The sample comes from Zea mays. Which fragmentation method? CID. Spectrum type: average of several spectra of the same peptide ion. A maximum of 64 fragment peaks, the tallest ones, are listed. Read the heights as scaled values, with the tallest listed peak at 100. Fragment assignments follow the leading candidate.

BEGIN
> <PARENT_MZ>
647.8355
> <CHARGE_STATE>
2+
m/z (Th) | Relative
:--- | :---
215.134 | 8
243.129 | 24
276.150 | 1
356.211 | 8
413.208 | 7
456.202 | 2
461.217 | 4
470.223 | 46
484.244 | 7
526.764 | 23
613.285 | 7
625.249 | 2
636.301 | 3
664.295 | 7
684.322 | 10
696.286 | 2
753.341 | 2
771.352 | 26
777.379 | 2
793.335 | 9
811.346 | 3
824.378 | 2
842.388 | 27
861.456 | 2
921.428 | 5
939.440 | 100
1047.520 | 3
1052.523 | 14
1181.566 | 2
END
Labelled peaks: 276.150 [y2]; 413.208 [y3]; 484.244 [y4]; 613.285 [y5]; 684.322 [y6]; 771.352 [y7]; 842.388 [y8]; 939.440 [y9]; 470.223 [y9(2+)]; 1052.523 [y10]; 526.764 [y10(2+)]; 1181.566 [y11]; 243.129 [b2]; 356.211 [b3]; 753.341 [y7-H2O]; 824.378 [y8-H2O]; 921.428 [y9-H2O]; 461.217 [y9-H2O(2+)]; 215.134 [a2]; 456.202 [int. PASAE]
Likeliest peptide: LELPASAEAHEK 0.99
Modifications: none | Formula: C56H91N15O20 | Calculated monoisotopic mass: 1293.6565 Da | Intensity explained: 91% | Order taken from the database: E11-K12